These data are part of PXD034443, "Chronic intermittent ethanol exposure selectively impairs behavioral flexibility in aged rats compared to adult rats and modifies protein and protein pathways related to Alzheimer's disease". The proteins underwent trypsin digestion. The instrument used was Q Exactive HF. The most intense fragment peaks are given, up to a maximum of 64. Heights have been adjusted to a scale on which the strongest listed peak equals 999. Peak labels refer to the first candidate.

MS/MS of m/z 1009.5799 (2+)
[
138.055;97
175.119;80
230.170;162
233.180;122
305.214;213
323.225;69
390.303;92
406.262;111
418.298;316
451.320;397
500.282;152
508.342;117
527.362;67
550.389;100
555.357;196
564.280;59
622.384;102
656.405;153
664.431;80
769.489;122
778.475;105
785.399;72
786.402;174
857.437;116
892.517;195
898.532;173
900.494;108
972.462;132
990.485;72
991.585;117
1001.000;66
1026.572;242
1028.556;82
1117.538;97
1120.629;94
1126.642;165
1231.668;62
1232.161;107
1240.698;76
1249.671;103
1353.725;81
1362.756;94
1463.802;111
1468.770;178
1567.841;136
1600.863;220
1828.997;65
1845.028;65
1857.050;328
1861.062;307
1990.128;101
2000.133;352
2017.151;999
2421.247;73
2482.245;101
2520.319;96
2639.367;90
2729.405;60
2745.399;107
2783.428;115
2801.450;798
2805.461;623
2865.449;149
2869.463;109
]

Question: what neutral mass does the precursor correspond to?
2017.145 Da. Working: subtract the proton mass 1.00728 from the m/z, then multiply by 2.

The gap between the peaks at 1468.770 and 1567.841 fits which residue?
Here the gap is 99.071, a match for valine (V) with its residue mass of 99.068.

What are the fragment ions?
y1: 451.32
y2: 550.39
y3: 664.43
y4: 778.48
y5: 892.52
y6: 991.59
y7: 1120.63
y8: 1249.67
y9: 1362.76
y10: 1463.80
y11: 1600.86
b1: 418.30
b2: 555.36
b3: 656.41
b4: 769.49
b5: 898.53
b7: 1126.64
b10: 1468.77
b11: 1567.84
y8-H2O: 1231.67
a1: 390.30
a2: 527.36
intact tag: 305.21

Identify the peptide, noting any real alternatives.
- (tmtpro)-LHTLEEVNNNVK(tmtpro)	0.99

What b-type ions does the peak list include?
b1, b2, b3, b4, b5, b7, b10 and b11.

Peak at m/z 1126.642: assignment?
The annotation at m/z 1126.642 is b7, which stands for the first 7 residues (LHTLEEV), charge 1+.

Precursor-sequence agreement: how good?
The calculated m/z is 1009.5799, so the error is 0.0 ppm.

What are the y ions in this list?
y1, y2, y3, y4, y5, y6, y7, y8, y9, y10 and y11.